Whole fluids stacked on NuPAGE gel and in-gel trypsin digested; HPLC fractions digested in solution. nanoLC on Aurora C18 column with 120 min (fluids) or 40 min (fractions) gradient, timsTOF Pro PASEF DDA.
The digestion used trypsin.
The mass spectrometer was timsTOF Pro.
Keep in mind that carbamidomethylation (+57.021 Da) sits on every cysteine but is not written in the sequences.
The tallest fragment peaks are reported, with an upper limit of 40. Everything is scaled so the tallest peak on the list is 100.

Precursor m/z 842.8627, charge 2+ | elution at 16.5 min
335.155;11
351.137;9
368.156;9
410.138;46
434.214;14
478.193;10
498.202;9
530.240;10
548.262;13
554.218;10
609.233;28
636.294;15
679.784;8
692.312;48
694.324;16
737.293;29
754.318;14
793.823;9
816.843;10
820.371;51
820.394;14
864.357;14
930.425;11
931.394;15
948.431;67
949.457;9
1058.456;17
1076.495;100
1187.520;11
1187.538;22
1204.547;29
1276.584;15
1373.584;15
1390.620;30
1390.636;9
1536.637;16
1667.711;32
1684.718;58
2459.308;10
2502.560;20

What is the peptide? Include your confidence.
MYDAQQQQGSNVCR
Reliability: very high

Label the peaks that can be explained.
y3 at 434.214, y4 at 548.262, y6 at 692.312, y7 at 820.371, y8 at 948.431, y9 at 1076.495, y10 at 1204.547, y12 at 1390.620, b3 at 410.138, b5 at 609.233, b6 at 737.293, y8-18 at 930.425, y8-17 at 931.394, y9-17^2 at 530.240, y10-17 at 1187.520, y12-17 at 1373.584, y13-17 at 1536.637, p at 1684.718, int YDAQ at 478.193